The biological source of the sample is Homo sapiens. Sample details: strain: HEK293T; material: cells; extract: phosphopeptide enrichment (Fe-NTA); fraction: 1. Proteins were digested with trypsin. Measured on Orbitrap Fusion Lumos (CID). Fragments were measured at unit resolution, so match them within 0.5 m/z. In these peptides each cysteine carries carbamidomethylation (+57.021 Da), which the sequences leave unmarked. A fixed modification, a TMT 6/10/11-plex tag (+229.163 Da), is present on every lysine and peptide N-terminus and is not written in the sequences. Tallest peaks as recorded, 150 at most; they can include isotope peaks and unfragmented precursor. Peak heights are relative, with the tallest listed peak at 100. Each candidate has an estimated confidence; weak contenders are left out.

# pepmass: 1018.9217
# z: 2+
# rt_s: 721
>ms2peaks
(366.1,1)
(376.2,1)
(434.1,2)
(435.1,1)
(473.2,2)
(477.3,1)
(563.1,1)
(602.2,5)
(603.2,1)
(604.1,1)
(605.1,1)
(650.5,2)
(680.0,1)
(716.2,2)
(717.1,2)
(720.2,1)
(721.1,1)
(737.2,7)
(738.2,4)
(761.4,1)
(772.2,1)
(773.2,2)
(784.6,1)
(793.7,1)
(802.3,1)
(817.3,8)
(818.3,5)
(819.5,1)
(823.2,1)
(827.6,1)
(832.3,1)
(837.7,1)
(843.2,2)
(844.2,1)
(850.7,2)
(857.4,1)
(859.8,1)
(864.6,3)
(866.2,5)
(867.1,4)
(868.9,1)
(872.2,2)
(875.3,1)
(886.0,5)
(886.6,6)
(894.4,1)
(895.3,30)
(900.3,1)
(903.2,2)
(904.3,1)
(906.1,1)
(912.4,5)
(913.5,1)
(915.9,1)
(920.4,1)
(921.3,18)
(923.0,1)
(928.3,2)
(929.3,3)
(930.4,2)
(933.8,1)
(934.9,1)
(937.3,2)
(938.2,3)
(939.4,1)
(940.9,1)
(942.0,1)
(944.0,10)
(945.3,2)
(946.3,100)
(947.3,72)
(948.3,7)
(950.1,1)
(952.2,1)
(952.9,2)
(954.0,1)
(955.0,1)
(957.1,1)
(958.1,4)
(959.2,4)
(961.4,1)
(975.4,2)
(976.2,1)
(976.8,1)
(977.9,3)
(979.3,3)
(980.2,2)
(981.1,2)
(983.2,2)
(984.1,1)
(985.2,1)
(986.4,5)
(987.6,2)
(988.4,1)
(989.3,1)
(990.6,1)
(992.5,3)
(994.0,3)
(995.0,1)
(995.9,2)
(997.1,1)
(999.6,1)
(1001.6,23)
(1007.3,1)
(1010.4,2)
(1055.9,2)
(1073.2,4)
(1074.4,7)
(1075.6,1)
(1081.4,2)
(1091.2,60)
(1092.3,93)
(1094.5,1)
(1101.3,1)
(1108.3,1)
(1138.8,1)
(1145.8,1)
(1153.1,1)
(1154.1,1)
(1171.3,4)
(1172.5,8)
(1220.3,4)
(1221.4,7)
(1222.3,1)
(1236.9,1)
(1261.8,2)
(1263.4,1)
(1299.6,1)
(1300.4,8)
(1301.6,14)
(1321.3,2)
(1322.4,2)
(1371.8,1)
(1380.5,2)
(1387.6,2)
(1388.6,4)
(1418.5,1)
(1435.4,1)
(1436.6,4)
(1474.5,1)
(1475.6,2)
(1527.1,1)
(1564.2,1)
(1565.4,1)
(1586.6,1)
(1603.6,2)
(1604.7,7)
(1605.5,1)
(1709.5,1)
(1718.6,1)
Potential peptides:
1. NEENTEPGAESSENADD (almost certain, 99%)
Calculated mass: 2035.8293 Da
Precursor error: -0.2 ppm
Explained intensity: 43%
Bond coverage: 8 of 16
Taxon: Homo sapiens
Precursor neutral mass: 2035.829 Da
Cleavage: one end was not made by the enzyme
Order not shown by the fragments: N1-E3, P7-G8, S11-E13, N14-D17
Fragment annotation: 946.3: b6; 947.3: b6+i; 1091.2: y11; 1300.4: b10; 817.3: b5; 737.2: y7; 866.2: y8; 818.3: b5+i; 602.2: b3; 738.2: y7+i; 1171.3: b9; 1073.2: y11-H2O; 1220.3: y12; 867.1: y8+i; 929.3: b6-NH3; 716.2: b4; 1603.6: b13; 434.1: y4; 928.3: b6-H2O; 937.3: y9; 603.2: b3+i; 435.1: y4+i